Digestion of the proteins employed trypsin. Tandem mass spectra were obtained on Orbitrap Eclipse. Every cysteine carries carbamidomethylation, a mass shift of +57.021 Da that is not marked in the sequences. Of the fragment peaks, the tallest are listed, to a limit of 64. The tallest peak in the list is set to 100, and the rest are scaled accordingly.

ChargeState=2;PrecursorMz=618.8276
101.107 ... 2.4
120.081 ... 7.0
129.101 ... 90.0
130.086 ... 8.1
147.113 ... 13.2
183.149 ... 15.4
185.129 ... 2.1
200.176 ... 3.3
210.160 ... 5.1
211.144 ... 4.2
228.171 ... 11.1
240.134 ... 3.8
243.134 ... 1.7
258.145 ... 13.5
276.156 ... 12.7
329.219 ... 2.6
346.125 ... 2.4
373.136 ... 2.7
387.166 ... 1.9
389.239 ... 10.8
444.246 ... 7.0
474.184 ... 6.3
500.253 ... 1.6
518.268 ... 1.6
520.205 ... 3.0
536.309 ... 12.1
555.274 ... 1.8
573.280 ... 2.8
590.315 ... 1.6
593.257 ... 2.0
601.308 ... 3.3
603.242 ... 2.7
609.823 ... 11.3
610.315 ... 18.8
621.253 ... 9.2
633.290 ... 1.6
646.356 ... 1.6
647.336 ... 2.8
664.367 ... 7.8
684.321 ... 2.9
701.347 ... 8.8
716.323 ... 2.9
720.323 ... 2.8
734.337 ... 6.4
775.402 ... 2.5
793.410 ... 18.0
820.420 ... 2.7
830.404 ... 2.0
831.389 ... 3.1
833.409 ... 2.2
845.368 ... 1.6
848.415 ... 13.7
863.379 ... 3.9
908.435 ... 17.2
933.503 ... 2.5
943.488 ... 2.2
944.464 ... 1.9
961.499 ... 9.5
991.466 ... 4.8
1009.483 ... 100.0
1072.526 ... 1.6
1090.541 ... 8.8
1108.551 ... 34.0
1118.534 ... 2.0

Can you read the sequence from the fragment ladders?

Precursor m/z = 618.8276, charge = 2+, neutral mass = 1235.641 Da.

Beginning at water plus a proton (19.018), read the y ions from the C-terminus:
y1 147.113: +128.095 = K
y2 276.156: +129.043 = E
y3 389.239: +113.083 = L/I
y4 536.309: +147.070 = F
y5 664.367: +128.058 = Q
y6 793.410: +129.043 = E
y7 908.435: +115.025 = D
y8 1009.483: +101.048 = T
y9 1108.551: +99.068 = V
MH+ minus the last y ion: 128.10 = K

Reading the b ions from the N-terminus, with a proton (1.007) as the start:
b2 228.171: +227.164 = a gap that fits K + V (order open)
b3 329.219: +101.048 = T
b4 444.246: +115.027 = D
b6 701.347: +257.101 = a gap that fits A + W, or C(+57.02) + P, or E + Q (order open)
b7 848.415: +147.068 = F
b8 961.499: +113.084 = L/I
b9 1090.541: +129.042 = E
Gap between the last b ion and the whole peptide (MH+, less water): 128.10 = K

KVTDEQFLEK, calculated mass 1235.640 Da, is the peptide that was matched. Telling L from I takes more than these masses.

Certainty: almost certain, 99%
Peaks accounted for: 147.113 (y1) | 276.156 (y2) | 389.239 (y3) | 536.309 (y4) | 664.367 (y5) | 793.410 (y6) | 908.435 (y7) | 1009.483 (y8) | 1108.551 (y9) | 228.171 (b2) | 329.219 (b3) | 444.246 (b4) | 701.347 (b6) | 848.415 (b7) | 961.499 (b8) | 1090.541 (b9) | 129.101 (y1-H2O) | 130.086 (y1-NH3) | 258.145 (y2-H2O) | 646.356 (y5-H2O) | 647.336 (y5-NH3) | 775.402 (y6-H2O) | 991.466 (y8-H2O) | 210.160 (b2-H2O) | 211.144 (b2-NH3) | 555.274 (b5-H2O) | 684.321 (b6-NH3) | 830.404 (b7-H2O) | 831.389 (b7-NH3) | 943.488 (b8-H2O) | 944.464 (b8-NH3) | 1072.526 (b9-H2O) | 101.107 (a1) | 200.176 (a2) | 820.420 (a7) | 933.503 (a8) | 609.823 (p-H2O++) | 610.315 (p-NH3++) | 243.134 (LE internal) | 346.125 (TDE internal) | 373.136 (DEQ internal) | 474.184 (TDEQ internal) | 520.205 (DEQF internal) | 120.081 (imm F)